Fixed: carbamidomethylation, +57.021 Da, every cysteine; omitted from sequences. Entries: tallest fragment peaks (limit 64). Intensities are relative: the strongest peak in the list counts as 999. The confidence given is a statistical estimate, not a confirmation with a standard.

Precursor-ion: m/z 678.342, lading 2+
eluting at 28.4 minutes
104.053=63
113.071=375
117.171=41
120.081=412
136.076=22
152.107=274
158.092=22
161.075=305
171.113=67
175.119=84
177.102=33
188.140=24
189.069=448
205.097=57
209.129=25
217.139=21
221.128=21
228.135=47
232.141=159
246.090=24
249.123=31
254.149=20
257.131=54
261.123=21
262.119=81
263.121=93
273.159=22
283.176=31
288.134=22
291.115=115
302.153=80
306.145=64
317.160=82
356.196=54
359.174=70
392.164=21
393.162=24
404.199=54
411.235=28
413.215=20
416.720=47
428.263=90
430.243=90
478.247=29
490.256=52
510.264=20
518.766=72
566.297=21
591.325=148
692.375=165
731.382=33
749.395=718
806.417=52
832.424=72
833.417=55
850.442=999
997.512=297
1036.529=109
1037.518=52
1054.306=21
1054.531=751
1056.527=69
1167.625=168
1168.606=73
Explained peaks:
* 104.053 = imm(M)
* 120.081 = imm(F)
* 136.076 = imm(Y)
* 158.092 = y1-NH3
* 161.075 = a2
* 171.113 = int(LG)
* 175.119 = y1
* 177.102 = int(GF-CO)
* 189.069 = b2
* 205.097 = int(GF)
* 221.128 = int(FT-CO)
* 232.141 = y2
* 249.123 = int(FT)
* 254.149 = int(K(+68.03)G)
* 288.134 = int(GFT-H2O)
* 302.153 = b3
* 306.145 = int(GFT)
* 359.174 = b4
* 411.235 = y3-NH3
* 416.720 = y7-H2O²⁺
* 428.263 = y3
* 490.256 = y8-H2O²⁺
* 518.766 = y9-H2O²⁺
* 591.325 = y4
* 692.375 = y5
* 731.382 = y6-H2O
* 749.395 = y6
* 832.424 = y7-H2O
* 833.417 = y7-NH3
* 850.442 = y7
* 997.512 = y8
* 1036.529 = y9-H2O
* 1054.531 = y9
* 1167.625 = y10
Peptide candidates:
1) GMLGFTGTYK(+68.03)GR (99%)
Mods: crotonylation on K10
Chemical formula: C61H94N16O17S
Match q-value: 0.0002
Protein: Purine nucleoside phosphorylase DeoD-type (deoD, P0ABP9)
Protein's organism: Escherichia coli
Precursor neutral mass: 1354.669 Da

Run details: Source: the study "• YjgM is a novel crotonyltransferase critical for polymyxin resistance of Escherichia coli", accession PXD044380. Organism(s): Escherichia coli. The sample: material: whole-cell protein; genotype: wild type; extract: crotonyl-lysine peptide enrichment. The peptides come from proteins digested with trypsin. Spectra were acquired by HCD fragmentation; the instrument was Q Exactive.